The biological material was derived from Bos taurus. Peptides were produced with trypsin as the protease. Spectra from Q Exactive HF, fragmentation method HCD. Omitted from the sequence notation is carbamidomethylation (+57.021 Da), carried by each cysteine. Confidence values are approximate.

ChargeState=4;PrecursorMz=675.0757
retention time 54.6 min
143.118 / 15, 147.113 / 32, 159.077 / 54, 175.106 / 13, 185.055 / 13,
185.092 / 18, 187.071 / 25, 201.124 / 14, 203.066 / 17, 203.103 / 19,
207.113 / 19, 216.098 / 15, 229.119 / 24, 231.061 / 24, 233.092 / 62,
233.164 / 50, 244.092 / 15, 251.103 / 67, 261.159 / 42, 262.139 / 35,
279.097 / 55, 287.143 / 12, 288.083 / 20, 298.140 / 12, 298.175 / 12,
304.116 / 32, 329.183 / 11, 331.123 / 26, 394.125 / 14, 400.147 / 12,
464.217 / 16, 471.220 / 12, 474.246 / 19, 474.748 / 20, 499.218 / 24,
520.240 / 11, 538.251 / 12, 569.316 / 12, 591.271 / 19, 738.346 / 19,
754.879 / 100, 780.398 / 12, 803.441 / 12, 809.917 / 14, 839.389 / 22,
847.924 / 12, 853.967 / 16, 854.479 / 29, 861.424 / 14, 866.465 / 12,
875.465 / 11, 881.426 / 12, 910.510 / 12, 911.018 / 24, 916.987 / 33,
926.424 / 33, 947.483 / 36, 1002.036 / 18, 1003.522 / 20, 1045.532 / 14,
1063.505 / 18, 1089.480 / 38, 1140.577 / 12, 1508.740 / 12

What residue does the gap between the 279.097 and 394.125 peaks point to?
Difference 115.028, in line with aspartate (D) (residue mass 115.027).

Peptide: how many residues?
Residues: 23.

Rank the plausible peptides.
YDDDGEGITLFRPSHLTNKFEDK (0.99)

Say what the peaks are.
m/z 147.113: y1
m/z 244.092: internal GEG
m/z 251.103: a2
m/z 262.139: y2
m/z 279.097: b2
m/z 288.083: internal DDG
m/z 329.183: internal LTN
m/z 394.125: b3
m/z 520.240: y4-H2O
m/z 538.251: y4
m/z 780.398: y6
m/z 809.917: y13 2+
m/z 866.465: y14 2+
m/z 881.426: y7
m/z 916.987: y15 2+
m/z 1002.036: y17 2+

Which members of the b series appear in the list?
b2 and b3.

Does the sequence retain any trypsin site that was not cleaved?
1; cleavage was missed after K19.